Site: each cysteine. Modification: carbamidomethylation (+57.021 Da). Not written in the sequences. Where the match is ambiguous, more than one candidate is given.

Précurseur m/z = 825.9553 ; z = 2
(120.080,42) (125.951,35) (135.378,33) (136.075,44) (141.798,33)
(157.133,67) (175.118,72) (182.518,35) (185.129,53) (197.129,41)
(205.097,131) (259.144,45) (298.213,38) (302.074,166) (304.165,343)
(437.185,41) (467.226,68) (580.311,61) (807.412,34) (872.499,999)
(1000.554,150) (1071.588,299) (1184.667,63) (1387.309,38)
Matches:
- GFVYIAQPPLYQVR	almost certain
Elemental formula: C80H119N19O19 | Monoisotopic mass: 1649.8930 Da | Backbone bonds with an ion: 7 of 13 | Organism: Liquorilactobacillus hordei | Order not fixed by the main ion series: G1-F2, P8-V13
Assigned peaks:
872.50 y7
304.17 b3
1071.59 y9
1000.55 y8
205.10 b2
175.12 y1
467.23 b4
157.13 IA-CO internal
1184.67 y10
580.31 b5
185.13 IA internal
136.08 immonium Y
120.08 immonium F

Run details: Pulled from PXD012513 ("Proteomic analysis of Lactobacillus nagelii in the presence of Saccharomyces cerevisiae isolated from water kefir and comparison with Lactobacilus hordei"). The sample: organism: Liquorilactobacillus hordei; strain: TMW 1.1822; material: whole culture cells; treatment: none (single culture); time: 10 hour; medium: water kefir medium. The proteins had been digested by trypsin. The fragmentation method was HCD, and the measurements were made on Q Exactive HF.